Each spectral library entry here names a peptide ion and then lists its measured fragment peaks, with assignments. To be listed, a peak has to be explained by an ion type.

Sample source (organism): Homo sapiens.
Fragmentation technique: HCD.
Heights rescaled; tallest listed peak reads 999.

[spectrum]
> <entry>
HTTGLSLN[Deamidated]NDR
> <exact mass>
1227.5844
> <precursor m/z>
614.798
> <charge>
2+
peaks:
	86.097 [121] (L/I immonium)
	110.072 [999] (H immonium)
	112.087 [30] (R-NH3 immonium)
	175.119 [307] (y1)
	211.119 [83] (a2)
	221.103 [112] (b2-H2O)
	239.114 [466] (b2)
	404.188 [380] (y3)
	519.215 [114] (y4)
	605.794 [543] (precursor-H2O++)
	632.297 [25] (y5)
	719.330 [104] (y6)
	825.408 [25] (b8)
	889.438 [149] (y8)
	972.470 [81] (y9-H2O)
	990.486 [344] (y9)
	1073.510 [27] (y10-H2O)
	1091.530 [255] (y10)
Est. probability: 0.99

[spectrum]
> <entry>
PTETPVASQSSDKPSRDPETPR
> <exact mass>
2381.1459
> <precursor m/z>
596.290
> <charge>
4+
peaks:
	169.133 [163] (int(PV-CO))
	171.113 [216] (a2)
	181.097 [94] (b2-H2O)
	197.128 [90] (int(PV))
	199.108 [230] (b2)
	231.098 [164] (int(TE))
	310.140 [141] (b3-H2O)
	328.151 [95] (b3)
	411.186 [94] (b4-H2O)
	429.197 [218] (b4)
	527.765 [177] (y9++)
	562.941 [85] (y15+++)
	586.617 [167] (y16+++)
	591.811 [473] (y10++)
	599.314 [554] (y5)
	619.641 [70] (y17+++)
	625.319 [114] (b6)
	649.326 [72] (y11++)
	651.992 [999] (y18+++)
	678.340 [109] (b7-H2O)
	685.675 [294] (y19+++)
	692.841 [157] (y12++)
	696.352 [68] (b7)
	728.687 [155] (y20+++)
	736.359 [453] (y13++)
	762.370 [105] (y21+++)
	791.873 [87] (y14-NH3++)
	800.392 [174] (y14++)
	843.904 [386] (y15++)
	879.423 [611] (y16++)
	928.958 [117] (y17++)
	977.485 [316] (y18++)
Est. probability: 0.90